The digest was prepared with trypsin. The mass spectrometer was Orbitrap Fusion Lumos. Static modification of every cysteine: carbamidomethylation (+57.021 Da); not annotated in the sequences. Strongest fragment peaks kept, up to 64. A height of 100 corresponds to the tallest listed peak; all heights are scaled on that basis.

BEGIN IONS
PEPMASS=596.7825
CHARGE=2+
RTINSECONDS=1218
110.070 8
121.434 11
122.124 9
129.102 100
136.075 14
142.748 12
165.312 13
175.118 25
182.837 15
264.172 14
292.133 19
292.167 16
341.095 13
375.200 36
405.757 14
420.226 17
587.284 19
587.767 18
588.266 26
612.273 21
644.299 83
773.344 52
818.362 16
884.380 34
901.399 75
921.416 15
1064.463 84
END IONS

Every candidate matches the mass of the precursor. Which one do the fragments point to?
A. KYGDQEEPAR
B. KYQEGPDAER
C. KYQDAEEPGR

(B)
Series b and y, matched ions: 4 for A, 10 for B and 7 for C.

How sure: 99%
Fragment annotation:
y1+ +R 175.118
y3+ +AE 375.200
y5+ +PD 587.284
y6+ +G 644.299
y7+ +E 773.344
y8+ +Q 901.399
y9+ +Y 1064.463
b2+ +KY 292.167
b3+ +Q 420.226
b7+ 818.362
y8-NH3+ 884.380
a2+ 264.172
p-H2O++ 587.767
p-NH3++ 588.266
immonium Y 136.075